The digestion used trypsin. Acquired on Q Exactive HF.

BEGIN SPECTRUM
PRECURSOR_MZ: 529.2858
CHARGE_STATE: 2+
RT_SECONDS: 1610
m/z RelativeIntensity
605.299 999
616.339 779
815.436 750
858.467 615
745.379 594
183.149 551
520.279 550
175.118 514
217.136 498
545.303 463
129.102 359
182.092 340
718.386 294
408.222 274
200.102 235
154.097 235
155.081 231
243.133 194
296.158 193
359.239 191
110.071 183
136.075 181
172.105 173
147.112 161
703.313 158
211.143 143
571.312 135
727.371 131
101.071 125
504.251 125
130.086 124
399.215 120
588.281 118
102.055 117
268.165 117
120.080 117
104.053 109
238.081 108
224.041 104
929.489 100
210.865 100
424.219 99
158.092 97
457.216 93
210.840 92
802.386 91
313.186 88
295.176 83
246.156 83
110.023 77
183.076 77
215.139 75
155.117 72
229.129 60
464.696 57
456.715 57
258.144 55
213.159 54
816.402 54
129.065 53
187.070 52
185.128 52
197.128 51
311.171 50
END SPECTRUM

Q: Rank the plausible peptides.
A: QALEAGELAR
Match probability: 0.99

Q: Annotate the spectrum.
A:
y6 616.34
y8 858.47
y7 745.38
prec-H2O++ 520.28
y1 175.12
y5 545.30
b2-H2O 182.09
b2 200.10
int. LE 243.13
b3-NH3 296.16
y3 359.24
a2 172.11
y7-H2O 727.37
a1 101.07
imm. E 102.06
b4-H2O 424.22
y1-NH3 158.09
b3 313.19
b3-H2O 295.18
y2 246.16
b2-NH3 183.08
int. LE-CO 215.14
y2-NH3 229.13
int. AG 129.07
int. GE 187.07
int. AL 185.13
Probable co-eluting peptide: MLPITSQNR, charge 2, m/z 530.28; its peaks: y4 504.25, y5 605.30, y6 718.39, y7 815.44